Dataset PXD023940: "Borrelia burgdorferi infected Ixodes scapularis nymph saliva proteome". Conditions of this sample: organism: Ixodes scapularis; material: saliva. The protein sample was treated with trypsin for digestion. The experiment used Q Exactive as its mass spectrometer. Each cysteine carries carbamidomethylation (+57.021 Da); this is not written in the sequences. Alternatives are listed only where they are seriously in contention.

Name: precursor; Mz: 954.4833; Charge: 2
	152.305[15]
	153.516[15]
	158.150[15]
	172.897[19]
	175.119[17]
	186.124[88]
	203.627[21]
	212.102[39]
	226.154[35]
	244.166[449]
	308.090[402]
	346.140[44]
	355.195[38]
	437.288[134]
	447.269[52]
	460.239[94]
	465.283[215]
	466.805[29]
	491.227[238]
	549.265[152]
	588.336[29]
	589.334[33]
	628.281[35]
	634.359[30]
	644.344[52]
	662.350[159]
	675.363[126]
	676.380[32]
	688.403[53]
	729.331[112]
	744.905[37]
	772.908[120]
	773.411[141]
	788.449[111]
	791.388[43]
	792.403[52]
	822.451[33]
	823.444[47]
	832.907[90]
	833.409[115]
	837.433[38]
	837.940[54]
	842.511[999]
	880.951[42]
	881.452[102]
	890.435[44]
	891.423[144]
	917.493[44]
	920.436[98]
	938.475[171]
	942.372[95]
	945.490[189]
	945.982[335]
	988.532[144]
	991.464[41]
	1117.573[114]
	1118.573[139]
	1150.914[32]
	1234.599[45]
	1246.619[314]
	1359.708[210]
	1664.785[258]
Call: FSEGKLEEAELSKSEPK
Confidence in the match: 99%
Other contenders: -
Modifications: none; Formula: C83H134N20O31; Calculated mass: 1906.9524 Da; Cleavages seen: 13 of 16
Peak identities: int(GK) at 186.124; y2-18 at 226.154; y2 at 244.166; b3-18 at 346.140; y3-18 at 355.195; y4 at 460.239; b5 at 549.265; y5 at 588.336; a6 at 634.359; b6-18 at 644.344; b6 at 662.350; y6 at 675.363; y14^2 at 772.908; y14^2 M+1 at 773.411; y7 at 788.449; b7 at 791.388; b15^2 at 832.907; b15^2 M+1 at 833.409; y15^2 at 837.433; y15^2 M+1 at 837.940; y16^2 at 880.951; y8 at 917.493; b8 at 920.436; parent-18^2 at 945.490; parent-17^2 at 945.982; y9 at 988.532; b9 at 991.464; y10 at 1117.573; y10 M+1 at 1118.573; y11 at 1246.619; y12 at 1359.708; b15 at 1664.785